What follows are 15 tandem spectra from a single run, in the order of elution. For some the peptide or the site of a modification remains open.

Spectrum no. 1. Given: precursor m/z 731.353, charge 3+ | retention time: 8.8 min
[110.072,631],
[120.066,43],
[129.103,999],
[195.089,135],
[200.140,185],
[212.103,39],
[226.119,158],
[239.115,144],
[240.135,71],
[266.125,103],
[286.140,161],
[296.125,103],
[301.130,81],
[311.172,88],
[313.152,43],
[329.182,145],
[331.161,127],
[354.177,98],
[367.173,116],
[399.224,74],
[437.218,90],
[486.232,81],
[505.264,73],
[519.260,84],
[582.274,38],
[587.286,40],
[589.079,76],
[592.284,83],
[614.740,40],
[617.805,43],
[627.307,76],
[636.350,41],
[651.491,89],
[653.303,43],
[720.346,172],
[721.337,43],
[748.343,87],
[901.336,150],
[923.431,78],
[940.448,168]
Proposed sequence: AKELGHYTHSQPQQTHQTT
ID confidence: fairly confident
Share of listed intensity explained: 46% | Backbone bonds with an ion: 8 of 18 | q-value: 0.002
Fragment matches: y1 = 120.07; y4 = 486.23; y5 = 587.29; y8 = 940.45; b2 = 200.14; b3 = 329.18; b6 = 636.35; b9²⁺ = 519.26; y3-H2O = 331.16; y8-NH3 = 923.43; b3-H2O = 311.17; b11-H2O²⁺ = 617.81; internal SQP = 313.15; internal QPQ = 354.18; internal QTH = 367.17; internal ELGH = 437.22; internal PQQTH = 592.28; internal PQQTHQ = 720.35; imm. H = 110.07

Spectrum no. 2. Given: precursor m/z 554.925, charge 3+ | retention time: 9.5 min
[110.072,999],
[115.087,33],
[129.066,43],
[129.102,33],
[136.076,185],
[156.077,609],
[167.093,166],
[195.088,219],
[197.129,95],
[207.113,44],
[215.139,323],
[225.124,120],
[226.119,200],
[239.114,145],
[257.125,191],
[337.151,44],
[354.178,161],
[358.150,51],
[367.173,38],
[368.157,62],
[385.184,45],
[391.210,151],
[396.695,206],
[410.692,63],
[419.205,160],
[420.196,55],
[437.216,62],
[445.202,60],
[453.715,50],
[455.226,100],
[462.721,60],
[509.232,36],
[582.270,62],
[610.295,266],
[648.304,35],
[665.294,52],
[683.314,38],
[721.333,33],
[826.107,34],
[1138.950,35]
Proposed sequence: ELGHYTHSQPQQTH
ID confidence: fairly confident
Share of listed intensity explained: 81% | Backbone bonds with an ion: 5 of 13 | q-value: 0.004
Fragment matches: y1 = 156.08; y2 = 257.13; y2²⁺ = 129.07; y3 = 385.18; y5 = 610.30; b4 = 437.22; y2-H2O = 239.11; y3-H2O = 367.17; y3-NH3 = 368.16; y6-NH3 = 721.33; b2-H2O = 225.12; b4-H2O = 419.21; b5-H2O = 582.27; b6-H2O = 683.31; b7-H2O²⁺ = 410.69; a2 = 215.14; internal GH-CO = 167.09; internal GH = 195.09; internal QP = 226.12; internal QPQ = 354.18; internal GHY = 358.15; internal PQQT = 455.23; imm. H = 110.07; imm. Y = 136.08

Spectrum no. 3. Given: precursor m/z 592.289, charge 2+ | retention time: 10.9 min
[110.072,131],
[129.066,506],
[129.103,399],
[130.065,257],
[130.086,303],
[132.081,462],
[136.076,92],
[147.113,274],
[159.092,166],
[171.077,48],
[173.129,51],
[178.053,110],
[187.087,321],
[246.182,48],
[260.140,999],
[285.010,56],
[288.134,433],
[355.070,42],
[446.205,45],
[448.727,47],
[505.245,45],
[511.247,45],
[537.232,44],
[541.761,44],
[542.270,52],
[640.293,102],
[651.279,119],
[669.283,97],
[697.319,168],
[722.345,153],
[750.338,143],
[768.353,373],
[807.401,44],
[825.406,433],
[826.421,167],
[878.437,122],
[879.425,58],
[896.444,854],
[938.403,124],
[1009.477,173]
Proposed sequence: TWAGKEENVK with a sodium ion in place of a proton (+21.982 Da); the site is not settled
ID confidence: fairly confident
Fragment matches: y1 = 147.11; y2 = 246.18; y4 = 511.25; y5 = 640.29; y7 = 825.41; y8 = 896.44; y8²⁺ = 448.73; y9²⁺ = 541.76; b2 = 288.13; b8 = 938.40; y1-H2O = 129.10; y1-NH3 = 130.09; y7-H2O = 807.40; y8-H2O = 878.44; y8-NH3 = 879.43; a2 = 260.14; internal AG = 129.07; imm. W = 159.09

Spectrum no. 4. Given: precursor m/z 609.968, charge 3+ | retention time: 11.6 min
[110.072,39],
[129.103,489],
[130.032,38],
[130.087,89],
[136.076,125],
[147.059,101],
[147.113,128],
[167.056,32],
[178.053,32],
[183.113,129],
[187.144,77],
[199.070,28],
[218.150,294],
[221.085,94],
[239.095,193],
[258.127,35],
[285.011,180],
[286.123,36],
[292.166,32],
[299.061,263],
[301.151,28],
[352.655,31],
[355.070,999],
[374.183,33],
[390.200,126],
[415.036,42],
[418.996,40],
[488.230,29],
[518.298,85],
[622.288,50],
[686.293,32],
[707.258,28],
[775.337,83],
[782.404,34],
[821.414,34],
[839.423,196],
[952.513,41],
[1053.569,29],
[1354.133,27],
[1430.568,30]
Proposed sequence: C(+57.02)K(+14.02)ANSEATLGTYKGDAK
ID confidence: fairly confident
Share of listed intensity explained: 44% | Backbone bonds with an ion: 11 of 16 | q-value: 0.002
Fragment matches: y1 = 147.11; y2 = 218.15; y4 = 390.20; y5 = 518.30; y7 = 782.40; y8 = 839.42; y9 = 952.51; y10 = 1053.57; b3 = 374.18; b4 = 488.23; b6²⁺ = 352.66; b7 = 775.34; y1-H2O = 129.10; y1-NH3 = 130.09; y8-H2O = 821.41; b2-NH3 = 286.12; b6-H2O = 686.29; internal KGD = 301.15; imm. Y = 136.08

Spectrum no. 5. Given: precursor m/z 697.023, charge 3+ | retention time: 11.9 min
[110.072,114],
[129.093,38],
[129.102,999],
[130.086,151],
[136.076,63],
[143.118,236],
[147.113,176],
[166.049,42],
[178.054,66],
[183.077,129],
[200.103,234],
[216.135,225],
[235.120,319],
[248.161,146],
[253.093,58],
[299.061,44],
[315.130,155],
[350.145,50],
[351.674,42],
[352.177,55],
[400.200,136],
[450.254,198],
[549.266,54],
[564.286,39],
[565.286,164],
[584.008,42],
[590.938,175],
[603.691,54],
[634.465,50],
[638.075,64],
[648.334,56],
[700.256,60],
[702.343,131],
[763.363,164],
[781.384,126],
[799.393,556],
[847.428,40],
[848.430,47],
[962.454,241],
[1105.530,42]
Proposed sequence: AQDVK(+14.02)QYDISKPHDTTTK
ID confidence: leaning
Other candidates: AQDVKQYD(+14.02)ISKPHDTTTK (doubtful)
Fragment matches, assuming the first: y1 = 147.11; y2 = 248.16; y4 = 450.25; y5 = 565.29; y6 = 702.34; y6²⁺ = 351.67; y7 = 799.39; y7²⁺ = 400.20; b2 = 200.10; b3 = 315.13; b7 = 847.43; b8 = 962.45; y1-H2O = 129.10; y1-NH3 = 130.09; y7-H2O = 781.38; b2-NH3 = 183.08; internal SK = 216.14; internal PH = 235.12; internal HD = 253.09; internal PHD = 350.15; internal K(+14.02)QYD = 549.27; imm. H = 110.07; imm. Y = 136.08

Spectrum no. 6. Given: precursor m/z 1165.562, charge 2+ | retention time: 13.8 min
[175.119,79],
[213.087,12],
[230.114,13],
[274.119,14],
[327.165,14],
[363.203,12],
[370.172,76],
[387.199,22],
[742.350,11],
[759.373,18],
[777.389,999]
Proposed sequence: unknown

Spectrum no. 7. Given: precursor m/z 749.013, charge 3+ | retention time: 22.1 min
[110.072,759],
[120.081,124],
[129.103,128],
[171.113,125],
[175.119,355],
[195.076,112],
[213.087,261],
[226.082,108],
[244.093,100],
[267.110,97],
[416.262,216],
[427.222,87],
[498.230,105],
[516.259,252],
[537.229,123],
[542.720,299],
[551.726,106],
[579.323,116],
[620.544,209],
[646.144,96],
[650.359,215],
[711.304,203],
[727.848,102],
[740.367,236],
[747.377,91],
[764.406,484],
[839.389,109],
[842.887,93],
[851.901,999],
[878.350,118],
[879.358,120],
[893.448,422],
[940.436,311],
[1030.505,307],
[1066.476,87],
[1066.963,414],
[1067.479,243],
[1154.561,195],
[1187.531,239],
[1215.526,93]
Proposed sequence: IGENEPSEHSIHENAYGLAR plus a sodium ion in place of a proton (+21.982 Da), site not determined
ID confidence: fairly confident
Fragment matches: y1 = 175.12; y4 = 416.26; y5 = 579.32; y6 = 650.36; y7 = 764.41; y8 = 893.45; y9 = 1030.51; y15²⁺ = 851.90; y19²⁺ = 1066.48; b2 = 171.11; b8 = 878.35; b10²⁺ = 551.73; b11 = 1215.53; y7-NH3 = 747.38; y15-H2O²⁺ = 842.89; b10-H2O²⁺ = 542.72; a11 = 1187.53; internal EN-H2O = 226.08; internal EN = 244.09; internal HE = 267.11; imm. H = 110.07; b8 13C = 879.36

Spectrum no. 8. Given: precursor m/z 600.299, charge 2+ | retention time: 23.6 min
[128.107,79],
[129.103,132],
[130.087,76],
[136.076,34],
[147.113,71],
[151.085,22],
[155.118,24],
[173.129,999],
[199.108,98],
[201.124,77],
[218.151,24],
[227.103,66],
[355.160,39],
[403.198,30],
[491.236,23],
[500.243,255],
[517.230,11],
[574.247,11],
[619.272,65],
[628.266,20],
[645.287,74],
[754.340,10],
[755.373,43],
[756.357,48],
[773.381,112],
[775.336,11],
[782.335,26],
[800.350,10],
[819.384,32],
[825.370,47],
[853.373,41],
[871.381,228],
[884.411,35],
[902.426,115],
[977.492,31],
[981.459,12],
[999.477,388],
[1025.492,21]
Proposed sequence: TVPEQLEYAK plus a sodium ion in place of a proton (+21.982 Da), site not determined
ID confidence: fairly confident
Fragment matches: y1 = 147.11; y2 = 218.15; y6 = 773.38; y7 = 902.43; y8 = 999.48; y8²⁺ = 500.24; b2 = 201.12; b7 = 819.38; y1-H2O = 129.10; y1-NH3 = 130.09; y6-H2O = 755.37; y6-NH3 = 756.36; y7-H2O = 884.41; y8-H2O = 981.46; y8-H2O²⁺ = 491.24; a2 = 173.13; internal PE-CO = 199.11; internal PE = 227.10; internal PEQ = 355.16; internal PEQLE(+21.98) = 619.27; internal PEQLE(+21.98)Y = 782.34; imm. Y = 136.08

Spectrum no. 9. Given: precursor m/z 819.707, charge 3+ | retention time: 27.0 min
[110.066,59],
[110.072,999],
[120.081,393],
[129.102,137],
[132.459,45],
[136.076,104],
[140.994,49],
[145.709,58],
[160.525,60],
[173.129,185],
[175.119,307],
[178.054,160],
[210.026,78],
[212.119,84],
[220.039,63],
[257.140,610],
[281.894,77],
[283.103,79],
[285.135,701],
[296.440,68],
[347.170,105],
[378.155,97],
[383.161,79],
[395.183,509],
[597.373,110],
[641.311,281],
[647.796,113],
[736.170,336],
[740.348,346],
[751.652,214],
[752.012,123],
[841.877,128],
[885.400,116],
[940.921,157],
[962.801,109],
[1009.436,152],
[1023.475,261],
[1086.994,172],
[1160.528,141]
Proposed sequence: HFQFQSPYEGGR(+14.02)GQGQYEGDR
ID confidence: doubtful
Other candidates: HFQFQSPYE(+14.02)GGRGQGQYEGDR (doubtful)
Fragment matches, assuming the first: y1 = 175.12; y3 = 347.17; y9 = 1009.44; y15²⁺ = 841.88; y16²⁺ = 885.40; y19²⁺ = 1086.99; y20²⁺ = 1160.53; b2 = 285.14; y17-NH3²⁺ = 940.92; b3-H2O = 395.18; a2 = 257.14; imm. H = 110.07; imm. F = 120.08; imm. Y = 136.08

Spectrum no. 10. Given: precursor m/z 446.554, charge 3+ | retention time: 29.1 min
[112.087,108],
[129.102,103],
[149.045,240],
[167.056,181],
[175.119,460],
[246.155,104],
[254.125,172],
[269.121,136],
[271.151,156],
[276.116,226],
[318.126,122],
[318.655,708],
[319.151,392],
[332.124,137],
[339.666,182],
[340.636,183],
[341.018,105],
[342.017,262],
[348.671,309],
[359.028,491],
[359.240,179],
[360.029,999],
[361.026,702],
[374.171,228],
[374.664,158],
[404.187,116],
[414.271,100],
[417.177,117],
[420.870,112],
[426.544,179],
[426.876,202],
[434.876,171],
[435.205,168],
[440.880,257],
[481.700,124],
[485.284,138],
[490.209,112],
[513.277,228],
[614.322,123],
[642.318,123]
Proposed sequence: NRLEEVAEIAR, carrying a calcium ion in place of two protons (+37.947 Da) at an undetermined site
ID confidence: fairly confident
Fragment matches: y1 = 175.12; y2 = 246.16; y3 = 359.24; b2 = 271.15; b4 = 513.28; b5²⁺ = 340.64; b8²⁺ = 490.21; y7-H2O²⁺ = 404.19; b2-NH3 = 254.13; b5-NH3²⁺ = 332.12; b7-NH3²⁺ = 417.18; b8-NH3²⁺ = 481.70; a4 = 485.28; p-NH3³⁺ = 440.88; imm. R-NH3 = 112.09

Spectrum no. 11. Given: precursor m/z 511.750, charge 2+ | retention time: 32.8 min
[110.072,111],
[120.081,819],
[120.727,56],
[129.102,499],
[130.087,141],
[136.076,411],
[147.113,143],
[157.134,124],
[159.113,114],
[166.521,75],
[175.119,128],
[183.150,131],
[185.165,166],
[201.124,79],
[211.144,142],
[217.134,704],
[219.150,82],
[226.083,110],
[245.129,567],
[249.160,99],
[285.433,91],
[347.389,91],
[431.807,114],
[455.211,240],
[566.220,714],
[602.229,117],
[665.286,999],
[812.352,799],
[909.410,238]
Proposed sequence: IPFVC(+71.04)GC(+57.02)R
ID confidence: leaning
Fragment matches: y1 = 175.12; y4 = 566.22; y5 = 665.29; y6 = 812.35; y7 = 909.41; y7²⁺ = 455.21; b2 = 211.14; a2 = 183.15; internal PF-CO = 217.13; internal PF = 245.13; imm. F = 120.08

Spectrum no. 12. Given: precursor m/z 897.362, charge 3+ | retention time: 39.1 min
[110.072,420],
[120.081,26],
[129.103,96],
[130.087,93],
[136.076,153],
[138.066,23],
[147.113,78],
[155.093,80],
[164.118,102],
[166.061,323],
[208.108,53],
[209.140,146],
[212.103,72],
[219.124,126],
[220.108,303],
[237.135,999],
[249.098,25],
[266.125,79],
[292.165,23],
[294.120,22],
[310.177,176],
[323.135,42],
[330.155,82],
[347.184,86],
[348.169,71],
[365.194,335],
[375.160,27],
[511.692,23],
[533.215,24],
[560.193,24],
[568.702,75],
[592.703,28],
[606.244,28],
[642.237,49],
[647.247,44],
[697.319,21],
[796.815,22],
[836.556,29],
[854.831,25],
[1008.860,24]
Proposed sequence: VHQPNYEDDVGFGGYGGYGAGSDYK with a calcium ion in place of two protons (+37.947 Da); the site is not settled
ID confidence: tentative
Fragment matches: y1 = 147.11; y2 = 310.18; y7 = 697.32; b2 = 237.14; b3 = 365.19; b9²⁺ = 568.70; y1-H2O = 129.10; y1-NH3 = 130.09; y2-H2O = 292.17; b2-H2O = 219.12; b3-H2O = 347.18; b3-NH3 = 348.17; b9-NH3²⁺ = 560.19; a2 = 209.14; internal PN = 212.10; internal HQ = 266.13; imm. H = 110.07; imm. F = 120.08; imm. Y = 136.08

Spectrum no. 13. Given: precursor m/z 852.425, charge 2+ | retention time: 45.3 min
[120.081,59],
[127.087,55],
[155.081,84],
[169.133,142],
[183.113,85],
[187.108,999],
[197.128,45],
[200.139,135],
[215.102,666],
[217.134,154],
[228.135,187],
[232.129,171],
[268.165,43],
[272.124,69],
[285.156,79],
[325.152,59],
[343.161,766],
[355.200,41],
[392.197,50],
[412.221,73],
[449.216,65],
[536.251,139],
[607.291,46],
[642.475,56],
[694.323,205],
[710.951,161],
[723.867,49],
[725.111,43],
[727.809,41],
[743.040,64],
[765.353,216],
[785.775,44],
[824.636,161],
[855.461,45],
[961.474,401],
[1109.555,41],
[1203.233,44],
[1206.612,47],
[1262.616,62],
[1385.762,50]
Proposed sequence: DVQVGPFPVASASGC(+71.04)AK
ID confidence: leaning
Fragment matches: y3 = 392.20; y4 = 449.22; y5 = 536.25; y6 = 607.29; y7 = 694.32; y8 = 765.35; y10 = 961.47; y13 = 1262.62; b2 = 215.10; b3 = 343.16; y2-H2O = 200.14; b3-H2O = 325.15; a2 = 187.11; internal GP-CO = 127.09; internal GP = 155.08; internal PV-CO = 169.13; internal PV = 197.13; internal VQ = 228.14; internal PVA = 268.17; internal QVG = 285.16; internal PVAS = 355.20; imm. F = 120.08

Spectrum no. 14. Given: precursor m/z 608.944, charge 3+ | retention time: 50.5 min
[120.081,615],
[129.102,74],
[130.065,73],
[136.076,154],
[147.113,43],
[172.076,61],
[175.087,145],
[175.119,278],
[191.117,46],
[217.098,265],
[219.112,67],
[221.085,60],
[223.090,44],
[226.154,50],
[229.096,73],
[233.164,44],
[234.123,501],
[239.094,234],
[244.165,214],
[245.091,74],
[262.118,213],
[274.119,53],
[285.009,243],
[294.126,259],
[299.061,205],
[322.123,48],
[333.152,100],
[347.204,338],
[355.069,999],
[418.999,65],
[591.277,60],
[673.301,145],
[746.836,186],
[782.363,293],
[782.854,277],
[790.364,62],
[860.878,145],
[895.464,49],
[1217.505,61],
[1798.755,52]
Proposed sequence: NFAFIQYEAQEDATR with a sodium ion in place of a proton (+21.982 Da) (unlocalised)
ID confidence: fairly confident
Fragment matches: y1 = 175.12; y3 = 347.20; y5 = 591.28; y7 = 790.36; y11²⁺ = 673.30; y12²⁺ = 746.84; y13²⁺ = 782.36; b2 = 262.12; b3 = 333.15; b2-NH3 = 245.09; a2 = 234.12; internal FA-CO = 191.12; internal FA = 219.11; imm. F = 120.08; imm. Y = 136.08

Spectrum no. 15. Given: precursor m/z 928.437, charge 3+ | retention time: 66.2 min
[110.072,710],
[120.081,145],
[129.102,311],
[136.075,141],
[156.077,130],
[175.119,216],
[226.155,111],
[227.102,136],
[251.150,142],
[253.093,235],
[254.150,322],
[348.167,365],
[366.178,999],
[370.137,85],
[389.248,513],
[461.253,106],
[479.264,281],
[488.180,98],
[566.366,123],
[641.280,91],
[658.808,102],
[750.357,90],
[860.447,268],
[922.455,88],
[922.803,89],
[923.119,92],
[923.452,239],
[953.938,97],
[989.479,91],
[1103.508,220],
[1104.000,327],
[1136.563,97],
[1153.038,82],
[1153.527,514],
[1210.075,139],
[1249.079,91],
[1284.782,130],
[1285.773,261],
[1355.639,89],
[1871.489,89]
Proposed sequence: no confident match

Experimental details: Material from Arabidopsis thaliana was analysed. The sample: material: seedlings, 3 days old; strain: Col-0; genotype: wild type (no FLAG tag); extract: anti-FLAG immunoprecipitate; method: in-gel digest, nanoLC-MS/MS Q Exactive. Proteins were proteolysed with trypsin. Fragmentation by HCD.